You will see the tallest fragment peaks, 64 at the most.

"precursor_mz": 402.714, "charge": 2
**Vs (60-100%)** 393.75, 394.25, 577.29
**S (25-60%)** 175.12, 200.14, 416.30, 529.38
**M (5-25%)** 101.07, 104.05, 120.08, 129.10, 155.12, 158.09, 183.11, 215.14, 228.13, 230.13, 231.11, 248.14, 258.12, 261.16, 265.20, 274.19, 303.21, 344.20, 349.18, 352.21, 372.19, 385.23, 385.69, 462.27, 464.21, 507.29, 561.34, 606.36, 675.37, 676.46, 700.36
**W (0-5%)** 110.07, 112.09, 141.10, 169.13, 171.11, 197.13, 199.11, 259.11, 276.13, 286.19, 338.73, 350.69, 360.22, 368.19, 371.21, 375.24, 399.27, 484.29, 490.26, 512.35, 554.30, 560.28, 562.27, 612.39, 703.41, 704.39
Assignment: NILDSSR, weak, 45%; alternatively NLLDSSR, weak, 45%
Mass alone cannot separate the I and L versions.
Observed mass: 803.413 Da
Ion assignments for the leading candidate: 112.09 is immonium R-NH3, 158.09 is y(1)-NH3, 175.12 is y(1), 200.14 is a(2), 228.13 is b(2), 349.18 is y(3), 464.21 is y(4), 577.29 is y(5)
Looks chimeric with: TPVFVNK/2 at m/z 402.73, with 199.11 is b(2), 261.16 is y(2), 360.22 is y(3), 507.29 is y(4), 606.36 is y(5), 703.41 is y(6)

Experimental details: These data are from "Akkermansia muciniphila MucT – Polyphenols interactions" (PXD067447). Organism: Akkermansia muciniphila ATCC BAA-835. Sample details: strain: MucT (ATCC BAA-835); material: cells; medium: basal medium; treatment: vehicle control; time: 12 h. Proteolytic enzyme: trypsin. The mass spectrometer used was Orbitrap Exploris 480, with HCD as the fragmentation method.